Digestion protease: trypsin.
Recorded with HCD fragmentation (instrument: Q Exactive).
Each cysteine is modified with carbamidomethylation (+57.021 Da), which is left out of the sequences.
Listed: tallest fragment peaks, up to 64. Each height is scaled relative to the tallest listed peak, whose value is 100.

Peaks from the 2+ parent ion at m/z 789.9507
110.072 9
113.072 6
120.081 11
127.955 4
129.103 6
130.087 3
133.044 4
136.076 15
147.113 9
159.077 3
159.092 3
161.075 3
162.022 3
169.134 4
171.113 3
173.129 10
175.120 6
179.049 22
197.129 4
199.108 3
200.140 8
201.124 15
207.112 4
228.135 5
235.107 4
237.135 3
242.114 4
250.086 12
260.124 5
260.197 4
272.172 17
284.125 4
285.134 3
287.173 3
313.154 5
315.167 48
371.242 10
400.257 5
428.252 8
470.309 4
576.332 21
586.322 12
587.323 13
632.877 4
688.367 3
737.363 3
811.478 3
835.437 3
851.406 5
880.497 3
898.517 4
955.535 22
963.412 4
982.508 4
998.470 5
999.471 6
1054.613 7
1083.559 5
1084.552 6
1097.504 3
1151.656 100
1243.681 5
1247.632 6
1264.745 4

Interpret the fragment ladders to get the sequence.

The neutral mass calculated from the precursor m/z 789.9507 and charge 2+ is 1577.887 Da.

The y series is read from the C-terminus and starts from water plus a proton (19.018):
y1 175.120: +156.102 = R
y2 272.172: +97.052 = P
y3 371.242: +99.070 = V
y4 470.309: +99.067 = V
y? 811.478: +341.169 = a gap that this step does not resolve
y? 898.517: +87.039 = S
y? 955.535: +57.018 = G
y? 1054.613: +99.078 = V
y? 1151.656: +97.043 = P
y? 1264.745: +113.089 = L/I
From: last y ion; to: whole peptide (MH+); difference: 314.15 = maybe Q + W; order not shown

We read the b series from the N-terminus, starting from a proton (1.007):
b2 201.124: +200.117 = maybe L/I + S, or T + V; order not shown
b3 315.167: +114.043 = N
b4 428.252: +113.085 = L/I

The steps fix <gap 200.117>NLPVGS<gap 341.169>VVPR, where a mass stands for residues that they leave open. Each L may be isoleucine.

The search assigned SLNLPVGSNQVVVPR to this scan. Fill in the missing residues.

200.117 Da is SL, whose residues add up to 200.116.
341.169 Da is NQV, whose residues add up to 341.170.
Calculated mass 1577.889 Da; observed 1577.887 Da.

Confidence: near certain
Fragment matches: [(175.120, "y1"), (272.172, "y2"), (371.242, "y3"), (470.309, "y4"), (811.478, "y7"), (898.517, "y8"), (955.535, "y9"), (1054.613, "y10"), (1151.656, "y11"), (576.332, "y11^2"), (1264.745, "y12"), (632.877, "y12^2"), (201.124, "b2"), (315.167, "b3"), (428.252, "b4"), (880.497, "y8-H2O"), (173.129, "a2"), (287.173, "a3"), (400.257, "a4"), (169.134, "int. PV-CO"), (197.129, "int. PV"), (200.140, "int. LN-CO"), (228.135, "int. LN")]